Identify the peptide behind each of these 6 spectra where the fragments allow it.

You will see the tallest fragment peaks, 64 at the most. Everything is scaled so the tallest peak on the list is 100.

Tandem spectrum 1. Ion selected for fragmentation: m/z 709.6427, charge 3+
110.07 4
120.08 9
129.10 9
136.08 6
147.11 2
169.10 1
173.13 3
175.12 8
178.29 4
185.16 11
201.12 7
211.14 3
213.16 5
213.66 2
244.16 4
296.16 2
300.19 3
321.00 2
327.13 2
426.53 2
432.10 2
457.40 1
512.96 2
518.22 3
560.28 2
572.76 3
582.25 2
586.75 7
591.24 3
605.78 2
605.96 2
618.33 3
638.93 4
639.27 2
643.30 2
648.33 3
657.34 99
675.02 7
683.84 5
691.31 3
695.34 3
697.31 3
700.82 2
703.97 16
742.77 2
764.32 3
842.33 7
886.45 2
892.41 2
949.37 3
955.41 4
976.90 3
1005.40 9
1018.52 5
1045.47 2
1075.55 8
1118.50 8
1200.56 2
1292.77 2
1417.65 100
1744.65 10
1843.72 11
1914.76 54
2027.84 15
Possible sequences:
  VLAVNQENEHLMEDYER + a calcium ion in place of two protons (+37.947 Da) (site open)	0.90
Fragment ions:
110.07 4 immonium H
120.08 9 ?
129.10 9 ?
136.08 6 immonium Y
147.11 2 ?
169.10 1 ?
173.13 3 ?
175.12 8 y1
178.29 4 ?
185.16 11 a2
201.12 7 ?
211.14 3 ?
213.16 5 b2
213.66 2 ?
244.16 4 ?
296.16 2 ?
300.19 3 ?
321.00 2 ?
327.13 2 ?
426.53 2 ?
432.10 2 ?
457.40 1 ?
512.96 2 ?
518.22 3 ?
560.28 2 ?
572.76 3 ?
582.25 2 y4
586.75 7 b10^2
591.24 3 ?
605.78 2 ?
605.96 2 ?
618.33 3 ?
638.93 4 y15^3
639.27 2 ?
643.30 2 b11^2
648.33 3 ?
657.34 99 ?
675.02 7 ?
683.84 5 ?
691.31 3 ?
695.34 3 ?
697.31 3 ?
700.82 2 ?
703.97 16 precursor-NH3^3
742.77 2 y11-H2O^2
764.32 3 b13-H2O^2
842.33 7 y6
886.45 2 ?
892.41 2 ?
949.37 3 y15-NH3^2
955.41 4 y7
976.90 3 b16^2
1005.40 9 ?
1018.52 5 ?
1045.47 2 ?
1075.55 8 ?
1118.50 8 ?
1200.56 2 ?
1292.77 2 ?
1417.65 100 ?
1744.65 10 y13
1843.72 11 y14
1914.76 54 y15
2027.84 15 y16

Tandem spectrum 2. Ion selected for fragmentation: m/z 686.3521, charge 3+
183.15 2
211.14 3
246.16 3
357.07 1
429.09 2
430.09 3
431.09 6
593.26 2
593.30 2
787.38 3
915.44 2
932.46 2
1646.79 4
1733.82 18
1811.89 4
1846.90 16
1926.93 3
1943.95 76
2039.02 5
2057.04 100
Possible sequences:
  IPLSQEEIPLQGHAFEAR with a sodium ion in place of a proton (+21.982 Da) (unlocalised)	0.90
Fragment ions:
183.15 2 a2
211.14 3 b2
246.16 3 y2
357.07 1 ?
429.09 2 ?
430.09 3 ?
431.09 6 ?
593.26 2 ?
593.30 2 y5
787.38 3 y7
915.44 2 y8
932.46 2 b8
1646.79 4 y14
1733.82 18 y15
1811.89 4 b16
1846.90 16 y16
1926.93 3 y17-NH3
1943.95 76 y17
2039.02 5 ?
2057.04 100 precursor

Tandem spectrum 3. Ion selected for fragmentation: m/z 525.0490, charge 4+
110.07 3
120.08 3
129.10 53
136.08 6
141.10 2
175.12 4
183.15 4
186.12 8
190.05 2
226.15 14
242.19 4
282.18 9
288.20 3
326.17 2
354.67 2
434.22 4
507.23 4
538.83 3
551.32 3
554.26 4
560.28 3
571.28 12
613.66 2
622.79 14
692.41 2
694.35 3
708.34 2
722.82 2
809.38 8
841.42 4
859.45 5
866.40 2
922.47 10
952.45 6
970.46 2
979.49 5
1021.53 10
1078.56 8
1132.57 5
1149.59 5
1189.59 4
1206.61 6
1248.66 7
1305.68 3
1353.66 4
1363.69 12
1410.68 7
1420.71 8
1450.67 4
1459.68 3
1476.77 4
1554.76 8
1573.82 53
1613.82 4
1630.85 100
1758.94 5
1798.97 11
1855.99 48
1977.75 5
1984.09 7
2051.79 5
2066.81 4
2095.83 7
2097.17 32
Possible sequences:
  [Carbamidomethyl]-LKPKPIDVQVITHHMQR	0.50
  LKPK[Carbamidomethyl]PIDVQVITHHMQR	0.15
The fragments leave the site open.
Fragment ions for the first candidate:
110.07 3 immonium H
120.08 3 ?
129.10 53 ?
136.08 6 ?
141.10 2 b2-H2O^2
175.12 4 y1
183.15 4 ?
186.12 8 ?
190.05 2 ?
226.15 14 ?
242.19 4 ?
282.18 9 b2-NH3
288.20 3 ?
326.17 2 PID internal
354.67 2 y5^2
434.22 4 y3
507.23 4 ?
538.83 3 b9^2
551.32 3 PKPID internal
554.26 4 ?
560.28 3 ?
571.28 12 y4
613.66 2 ?
622.79 14 ?
692.41 2 ?
694.35 3 ?
708.34 2 y5
722.82 2 ?
809.38 8 y6
841.42 4 ?
859.45 5 ?
866.40 2 ?
922.47 10 y7
952.45 6 ?
970.46 2 ?
979.49 5 ?
1021.53 10 y8
1078.56 8 ?
1132.57 5 y9-NH3
1149.59 5 y9
1189.59 4 ?
1206.61 6 ?
1248.66 7 y10
1305.68 3 ?
1353.66 4 ?
1363.69 12 y11
1410.68 7 ?
1420.71 8 ?
1450.67 4 ?
1459.68 3 ?
1476.77 4 y12
1554.76 8 ?
1573.82 53 y13
1613.82 4 ?
1630.85 100 ?
1758.94 5 ?
1798.97 11 y15
1855.99 48 ?
1977.75 5 ?
1984.09 7 ?
2051.79 5 ?
2066.81 4 ?
2095.83 7 ?
2097.17 32 precursor

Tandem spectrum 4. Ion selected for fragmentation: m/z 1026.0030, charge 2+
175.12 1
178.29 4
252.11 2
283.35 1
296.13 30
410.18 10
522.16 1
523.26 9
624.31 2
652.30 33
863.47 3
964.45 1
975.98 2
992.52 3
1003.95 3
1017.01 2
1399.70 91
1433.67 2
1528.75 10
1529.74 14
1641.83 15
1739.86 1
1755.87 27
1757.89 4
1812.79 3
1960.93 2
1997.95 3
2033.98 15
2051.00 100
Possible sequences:
  TH[Carbamidomethyl]NLEPYFESFINNLR	0.30
  [Carbamidomethyl]-THNLEPYFESFINNLR	0.10
The fragments leave the site open.
Fragment ions for the first candidate:
175.12 1 y1
178.29 4 ?
252.11 2 ?
283.35 1 ?
296.13 30 b2
410.18 10 b3
522.16 1 ?
523.26 9 b4
624.31 2 a5
652.30 33 b5
863.47 3 y7
964.45 1 ?
975.98 2 ?
992.52 3 y8
1003.95 3 ?
1017.01 2 precursor-H2O^2
1399.70 91 y11
1433.67 2 ?
1528.75 10 y12
1529.74 14 y12 iso1
1641.83 15 y13
1739.86 1 ?
1755.87 27 y14
1757.89 4 ?
1812.79 3 ?
1960.93 2 ?
1997.95 3 ?
2033.98 15 ?
2051.00 100 precursor

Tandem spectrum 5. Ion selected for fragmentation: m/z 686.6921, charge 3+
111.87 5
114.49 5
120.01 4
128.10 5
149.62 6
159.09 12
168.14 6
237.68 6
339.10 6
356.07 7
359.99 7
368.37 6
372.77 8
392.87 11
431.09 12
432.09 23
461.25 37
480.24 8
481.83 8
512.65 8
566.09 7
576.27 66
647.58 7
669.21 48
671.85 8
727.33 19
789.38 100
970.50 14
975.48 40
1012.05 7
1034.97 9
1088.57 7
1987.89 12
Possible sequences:
  STWNLASPLLSVNVDGTQR	0.90
Fragment ions:
111.87 5 ?
114.49 5 ?
120.01 4 ?
128.10 5 ?
149.62 6 ?
159.09 12 immonium W
168.14 6 ?
237.68 6 ?
339.10 6 ?
356.07 7 ?
359.99 7 ?
368.37 6 ?
372.77 8 ?
392.87 11 ?
431.09 12 ?
432.09 23 ?
461.25 37 y4
480.24 8 ?
481.83 8 ?
512.65 8 ?
566.09 7 ?
576.27 66 y5
647.58 7 ?
669.21 48 ?
671.85 8 ?
727.33 19 ?
789.38 100 y7
970.50 14 b9
975.48 40 y9
1012.05 7 ?
1034.97 9 ?
1088.57 7 y10
1987.89 12 ?

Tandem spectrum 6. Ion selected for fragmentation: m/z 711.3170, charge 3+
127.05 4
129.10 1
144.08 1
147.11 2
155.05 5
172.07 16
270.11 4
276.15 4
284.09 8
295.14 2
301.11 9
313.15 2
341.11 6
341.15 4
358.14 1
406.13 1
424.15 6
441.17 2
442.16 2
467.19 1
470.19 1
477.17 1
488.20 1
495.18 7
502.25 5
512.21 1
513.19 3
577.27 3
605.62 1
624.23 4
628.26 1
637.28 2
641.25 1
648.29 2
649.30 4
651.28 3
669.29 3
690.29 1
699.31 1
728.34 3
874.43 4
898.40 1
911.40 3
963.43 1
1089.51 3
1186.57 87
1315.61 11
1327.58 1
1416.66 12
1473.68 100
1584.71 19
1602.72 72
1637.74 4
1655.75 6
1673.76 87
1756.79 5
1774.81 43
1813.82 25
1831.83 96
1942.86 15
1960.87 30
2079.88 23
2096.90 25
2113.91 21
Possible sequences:
  GNEGTAEGTEPSQSERPEEK	0.99
Fragment ions:
127.05 4 ?
129.10 1 y1-H2O
144.08 1 a2
147.11 2 y1
155.05 5 b2-NH3
172.07 16 b2
270.11 4 ?
276.15 4 y2
284.09 8 b3-NH3
295.14 2 PSQ-H2O internal
301.11 9 b3
313.15 2 PSQ internal
341.11 6 b4-NH3
341.15 4 ?
358.14 1 b4
406.13 1 ?
424.15 6 ?
441.17 2 b5-H2O
442.16 2 b5-NH3
467.19 1 ?
470.19 1 ?
477.17 1 ?
488.20 1 ?
495.18 7 ?
502.25 5 y4
512.21 1 b6-H2O
513.19 3 b6-NH3
577.27 3 ?
605.62 1 ?
624.23 4 ?
628.26 1 ?
637.28 2 ?
641.25 1 b7-H2O
648.29 2 ?
649.30 4 y11-H2O^2
651.28 3 ?
669.29 3 ?
690.29 1 ?
699.31 1 ?
728.34 3 y13-H2O^2
874.43 4 y7
898.40 1 ?
911.40 3 ?
963.43 1 ?
1089.51 3 y9
1186.57 87 y10
1315.61 11 y11
1327.58 1 ?
1416.66 12 y12
1473.68 100 y13
1584.71 19 y14-H2O
1602.72 72 y14
1637.74 4 ?
1655.75 6 y15-H2O
1673.76 87 y15
1756.79 5 y16-H2O
1774.81 43 y16
1813.82 25 y17-H2O
1831.83 96 y17
1942.86 15 y18-H2O
1960.87 30 y18
2079.88 23 ?
2096.90 25 ?
2113.91 21 ?

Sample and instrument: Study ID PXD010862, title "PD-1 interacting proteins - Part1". The biological source of the sample is Mus musculus. Proteolysis was carried out with trypsin. MS used: Orbitrap Fusion Lumos. Processing: isotope clusters collapsed and converted to charge 1; other peaks left as measured.